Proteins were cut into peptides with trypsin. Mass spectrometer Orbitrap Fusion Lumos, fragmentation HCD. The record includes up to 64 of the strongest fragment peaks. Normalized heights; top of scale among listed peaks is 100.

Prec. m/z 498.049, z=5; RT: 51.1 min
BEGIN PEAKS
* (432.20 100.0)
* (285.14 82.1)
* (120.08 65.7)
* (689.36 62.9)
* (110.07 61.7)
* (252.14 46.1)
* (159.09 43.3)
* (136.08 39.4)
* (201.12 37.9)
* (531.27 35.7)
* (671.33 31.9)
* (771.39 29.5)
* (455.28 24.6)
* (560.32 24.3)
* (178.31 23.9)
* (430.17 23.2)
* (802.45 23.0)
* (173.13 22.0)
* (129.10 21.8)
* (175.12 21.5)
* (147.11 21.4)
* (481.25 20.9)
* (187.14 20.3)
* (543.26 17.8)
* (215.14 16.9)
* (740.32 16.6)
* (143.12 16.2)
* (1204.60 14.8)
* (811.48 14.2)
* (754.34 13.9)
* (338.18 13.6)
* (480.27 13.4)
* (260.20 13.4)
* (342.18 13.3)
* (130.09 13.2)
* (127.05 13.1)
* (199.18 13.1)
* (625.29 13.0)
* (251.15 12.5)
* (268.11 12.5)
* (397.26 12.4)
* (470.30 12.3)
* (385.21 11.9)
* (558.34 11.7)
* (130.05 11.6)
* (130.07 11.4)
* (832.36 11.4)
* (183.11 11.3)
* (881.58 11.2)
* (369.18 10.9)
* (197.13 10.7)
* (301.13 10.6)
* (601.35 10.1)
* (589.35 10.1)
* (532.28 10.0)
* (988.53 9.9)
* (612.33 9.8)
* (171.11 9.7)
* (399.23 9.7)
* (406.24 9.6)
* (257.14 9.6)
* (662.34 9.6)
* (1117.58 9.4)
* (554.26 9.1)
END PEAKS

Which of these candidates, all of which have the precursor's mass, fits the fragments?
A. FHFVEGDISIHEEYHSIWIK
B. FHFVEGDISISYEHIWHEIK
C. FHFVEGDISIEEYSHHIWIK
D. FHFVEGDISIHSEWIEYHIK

D

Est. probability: 99%
Fragment matches: 147.11 y1, 260.20 y2, 397.26 y3, 560.32 y4, 689.36 y5, 802.45 y6, 988.53 y7, 1117.58 y8, 1204.60 y9, 671.33 y10^2+, 771.39 y12^2+, 285.14 b2, 432.20 b3, 531.27 b4, 832.36 b7, 129.10 y1-H2O, 130.09 y1-NH3, 662.34 y10-H2O^2+, 257.14 a2, 173.13 int IS-CO, 183.11 int IS-H2O, 201.12 int IS, 251.15 int IH, 301.13 int YH, 338.18 int SIH, 430.17 int EYH, 543.26 int IEYH, 110.07 imm. H, 120.08 imm. F, 136.08 imm. Y, 159.09 imm. W